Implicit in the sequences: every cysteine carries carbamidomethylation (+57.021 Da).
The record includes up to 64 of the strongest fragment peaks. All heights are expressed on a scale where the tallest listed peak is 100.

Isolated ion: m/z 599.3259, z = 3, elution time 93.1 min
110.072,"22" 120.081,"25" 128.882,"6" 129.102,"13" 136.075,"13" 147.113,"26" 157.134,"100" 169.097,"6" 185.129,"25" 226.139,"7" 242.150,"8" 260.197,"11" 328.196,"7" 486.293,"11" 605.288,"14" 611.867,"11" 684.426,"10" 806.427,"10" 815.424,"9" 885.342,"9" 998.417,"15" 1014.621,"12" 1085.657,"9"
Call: AIEMEHATDALIQLIK (90%)
Chemical formula: C79H134N20O25S
Error: +0.5 ppm
Share of listed intensity explained: 69%
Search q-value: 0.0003
Source protein: 4-hydroxy-3-methylbut-2-en-1-yl diphosphate synthase (ferredoxin), chloroplastic (HDS, Q8GZR6)
Protein positions: 713-728
Protein's organism: Solanum lycopersicum
Residues whose order the peaks leave open: A1-I2, E3-E5, T8-D9, A10-L14
Peaks accounted for: imm(H) = 110.072, y1-H2O = 129.102, y1 = 147.113, a2 = 157.134, b2 = 185.129, internal IQ = 242.150, y2 = 260.197, y11++ = 611.867, y14++ = 806.427, b9 = 998.417, y9 = 1014.621, y10 = 1085.657
Likely interfering peptide: YRPGMPILSVVVPEIK (3+, m/z 600.01): y4 = 486.293, b5 = 605.288, y6 = 684.426, b7 = 815.424

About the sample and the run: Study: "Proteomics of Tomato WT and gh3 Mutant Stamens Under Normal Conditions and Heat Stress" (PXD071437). Derived from Solanum lycopersicum. Recorded for this sample: strain: Micro-Tom; material: stamens from 10 mm floral buds. The peptides result from digestion with trypsin. The instrument was Q Exactive.